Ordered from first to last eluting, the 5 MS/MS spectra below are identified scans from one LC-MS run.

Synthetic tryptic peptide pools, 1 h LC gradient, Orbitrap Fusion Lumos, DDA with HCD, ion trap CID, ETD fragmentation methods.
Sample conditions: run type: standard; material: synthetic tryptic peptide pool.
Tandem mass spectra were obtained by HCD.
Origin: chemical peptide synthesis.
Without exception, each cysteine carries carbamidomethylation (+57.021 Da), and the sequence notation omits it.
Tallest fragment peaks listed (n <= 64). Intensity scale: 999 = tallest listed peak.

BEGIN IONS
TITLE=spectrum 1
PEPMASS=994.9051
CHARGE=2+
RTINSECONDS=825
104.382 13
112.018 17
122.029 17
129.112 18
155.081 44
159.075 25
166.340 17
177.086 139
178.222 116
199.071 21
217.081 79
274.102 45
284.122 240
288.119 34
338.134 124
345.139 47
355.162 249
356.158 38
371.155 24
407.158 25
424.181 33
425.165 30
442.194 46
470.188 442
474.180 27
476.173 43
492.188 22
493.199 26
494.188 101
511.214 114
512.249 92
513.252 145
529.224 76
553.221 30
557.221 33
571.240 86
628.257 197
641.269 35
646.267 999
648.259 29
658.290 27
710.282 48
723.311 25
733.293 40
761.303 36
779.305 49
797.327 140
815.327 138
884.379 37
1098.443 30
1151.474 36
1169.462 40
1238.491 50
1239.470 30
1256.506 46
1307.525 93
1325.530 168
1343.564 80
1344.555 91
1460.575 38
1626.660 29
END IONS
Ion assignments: 177.086 -> y2, 492.188 -> y5, 646.267 -> y7, 733.293 -> y8, 1460.575 -> y19, 355.162 -> b3, 442.194 -> b4, 529.224 -> b5, 797.327 -> b9, 884.379 -> b10, 1169.462 -> b15, 1256.506 -> b16, 1343.564 -> b17, 1626.660 -> b20, 159.075 -> y2-H2O, 274.102 -> y3-H2O, 345.139 -> y4-H2O, 474.180 -> y5-H2O, 628.257 -> y7-H2O, 338.134 -> b3-NH3, 424.181 -> b4-H2O, 425.165 -> b4-NH3, 511.214 -> b5-H2O, 723.311 -> b8-NH3, 779.305 -> b9-H2O, 1151.474 -> b15-H2O, 1238.491 -> b16-H2O, 1239.470 -> b16-NH3, 1325.530 -> b17-H2O, 155.081 -> internal-PG, 199.071 -> internal-ES-H2O, 217.081 -> internal-ES, 284.122 -> internal-PGE, 288.119 -> internal-ADT, 356.158 -> internal-PGGGS, 371.155 -> internal-SPGE, 470.188 -> internal-PGEAD, 571.240 -> internal-PGEADT, 1344.555 -> b17 isotope
Rank 1: QPESSPGGGSGGGGGSSPGEADTG
How sure: 90%

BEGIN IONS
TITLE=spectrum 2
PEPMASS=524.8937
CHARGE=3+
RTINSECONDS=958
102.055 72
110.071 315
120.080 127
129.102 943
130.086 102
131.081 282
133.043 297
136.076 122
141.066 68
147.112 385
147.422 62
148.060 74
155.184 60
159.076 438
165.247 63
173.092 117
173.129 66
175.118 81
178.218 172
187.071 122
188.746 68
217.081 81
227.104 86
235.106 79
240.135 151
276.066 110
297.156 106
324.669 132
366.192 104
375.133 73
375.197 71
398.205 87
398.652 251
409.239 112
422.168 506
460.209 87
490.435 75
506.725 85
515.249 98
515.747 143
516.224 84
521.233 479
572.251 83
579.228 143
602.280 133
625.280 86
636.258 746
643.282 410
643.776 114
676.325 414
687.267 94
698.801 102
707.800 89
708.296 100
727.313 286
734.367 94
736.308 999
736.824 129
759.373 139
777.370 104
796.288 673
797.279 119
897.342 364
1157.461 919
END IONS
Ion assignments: 147.112 -> y1, 422.168 -> y3, 521.233 -> y4, 636.258 -> y5, 796.288 -> y6, 398.652 -> y6++, 897.342 -> y7, 1157.461 -> y9, 579.228 -> y9++, 643.282 -> y10++, 707.800 -> y11++, 736.308 -> y12++, 159.076 -> b2, 676.325 -> b6, 777.370 -> b7, 129.102 -> y1-H2O, 130.086 -> y1-NH3, 698.801 -> y11-H2O++, 727.313 -> y12-H2O++, 141.066 -> b2-H2O, 398.205 -> b4-H2O, 759.373 -> b7-H2O, 460.209 -> b8-H2O++, 131.081 -> a2, 187.071 -> internal-GE, 276.066 -> internal-CD, 375.133 -> internal-CDV, 102.055 -> imm E, 133.043 -> imm C(cam), 136.076 -> imm Y, 643.776 -> y10++ isotope, 708.296 -> y11++ isotope, 797.279 -> y6 isotope
Rank 1: TGEKPYTCDVCDK
How sure: 99%

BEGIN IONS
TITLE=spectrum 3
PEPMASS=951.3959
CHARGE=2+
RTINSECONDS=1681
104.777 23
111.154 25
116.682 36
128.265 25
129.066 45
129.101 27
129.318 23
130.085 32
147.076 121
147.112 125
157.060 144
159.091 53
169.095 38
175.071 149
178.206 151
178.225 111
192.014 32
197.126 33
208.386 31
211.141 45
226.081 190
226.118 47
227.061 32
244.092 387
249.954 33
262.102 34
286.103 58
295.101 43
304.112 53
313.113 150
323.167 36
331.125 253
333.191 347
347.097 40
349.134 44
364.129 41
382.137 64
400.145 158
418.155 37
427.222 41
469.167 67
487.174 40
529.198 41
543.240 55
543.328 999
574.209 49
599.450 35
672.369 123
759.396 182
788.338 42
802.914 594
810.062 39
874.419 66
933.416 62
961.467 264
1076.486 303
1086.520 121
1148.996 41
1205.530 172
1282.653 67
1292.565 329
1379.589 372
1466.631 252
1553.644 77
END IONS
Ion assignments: 147.112 -> y1, 333.191 -> y2, 543.328 -> y4, 672.369 -> y5, 759.396 -> y6, 874.419 -> y7, 961.467 -> y8, 1076.486 -> y9, 1205.530 -> y10, 1292.565 -> y11, 1379.589 -> y12, 1466.631 -> y13, 1553.644 -> y14, 175.071 -> b2, 262.102 -> b3, 349.134 -> b4, 129.101 -> y1-H2O, 130.085 -> y1-NH3, 157.060 -> b2-H2O, 244.092 -> b3-H2O, 331.125 -> b4-H2O, 418.155 -> b5-H2O, 147.076 -> a2, 211.141 -> internal-PL, 286.103 -> internal-SSE-H2O, 304.112 -> internal-SSE, 427.222 -> internal-SEPL, 159.091 -> imm W
Rank 1: SSSSSSSSEDSDSEPLWK
How sure: 99%

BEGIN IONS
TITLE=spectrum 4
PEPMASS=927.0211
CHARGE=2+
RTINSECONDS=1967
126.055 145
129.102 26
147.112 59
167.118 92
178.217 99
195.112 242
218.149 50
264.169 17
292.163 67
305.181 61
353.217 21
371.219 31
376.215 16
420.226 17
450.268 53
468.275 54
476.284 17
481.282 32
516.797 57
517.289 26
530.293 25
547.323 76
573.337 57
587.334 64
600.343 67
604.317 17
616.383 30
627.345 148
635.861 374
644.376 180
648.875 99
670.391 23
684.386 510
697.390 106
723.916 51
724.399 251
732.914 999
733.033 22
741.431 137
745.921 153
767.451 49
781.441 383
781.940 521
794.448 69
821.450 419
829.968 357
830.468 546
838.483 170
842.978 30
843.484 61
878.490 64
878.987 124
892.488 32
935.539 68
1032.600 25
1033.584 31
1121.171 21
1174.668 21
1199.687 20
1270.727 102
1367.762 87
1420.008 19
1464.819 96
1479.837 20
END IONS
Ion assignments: 147.112 -> y1, 218.149 -> y2, 305.181 -> y3, 376.215 -> y4, 530.293 -> y6, 627.345 -> y7, 724.399 -> y8, 821.450 -> y9, 892.488 -> y10, 587.334 -> y13++, 635.861 -> y14++, 1367.762 -> y15, 684.386 -> y15++, 1464.819 -> y16, 732.914 -> y16++, 781.441 -> y17++, 829.968 -> y18++, 878.490 -> y19++, 195.112 -> b2, 292.163 -> b3, 129.102 -> y1-H2O, 167.118 -> a2, 264.169 -> a3, 353.217 -> internal-PLAA, 420.226 -> internal-PPPGA, 450.268 -> internal-PPLAA, 476.284 -> internal-PPPLA, 547.323 -> internal-PPPLAA, 573.337 -> internal-PPPPLA, 781.940 -> y17++ isotope, 830.468 -> y18++ isotope, 878.987 -> y19++ isotope
Rank 1: PPPPPPPPLAAPPPPGASAK
How sure: 99%

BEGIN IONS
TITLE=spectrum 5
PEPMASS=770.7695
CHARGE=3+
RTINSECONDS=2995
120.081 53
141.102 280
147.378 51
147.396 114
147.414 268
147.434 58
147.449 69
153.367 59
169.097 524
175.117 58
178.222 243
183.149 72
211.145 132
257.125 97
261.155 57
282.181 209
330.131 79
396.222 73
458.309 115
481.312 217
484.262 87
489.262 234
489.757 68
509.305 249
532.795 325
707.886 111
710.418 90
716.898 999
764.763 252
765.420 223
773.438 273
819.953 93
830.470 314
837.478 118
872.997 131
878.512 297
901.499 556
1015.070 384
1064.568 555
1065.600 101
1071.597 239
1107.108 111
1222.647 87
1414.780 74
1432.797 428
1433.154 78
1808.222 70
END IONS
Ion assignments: 175.117 -> y1, 458.309 -> y4, 773.438 -> y7, 830.470 -> y8, 484.262 -> y9++, 1064.568 -> y10, 532.795 -> y10++, 1222.647 -> y12, 1432.797 -> y14, 716.898 -> y14++, 837.478 -> y16++, 872.997 -> y17++, 901.499 -> y18++, 1015.070 -> y21++, 1071.597 -> y22++, 1107.108 -> y23++, 169.097 -> b2, 282.181 -> b3, 396.222 -> b5, 509.305 -> b6, 765.420 -> b9, 878.512 -> b10, 1414.780 -> y14-H2O, 707.886 -> y14-H2O++, 141.102 -> a2, 481.312 -> a6, 764.763 -> p-H2O+++, 183.149 -> internal-LP-CO, 211.145 -> internal-LP, 257.125 -> internal-GAQ
Rank 1: PALGGLGAQLPLGTPHGISDILGR
How sure: 90%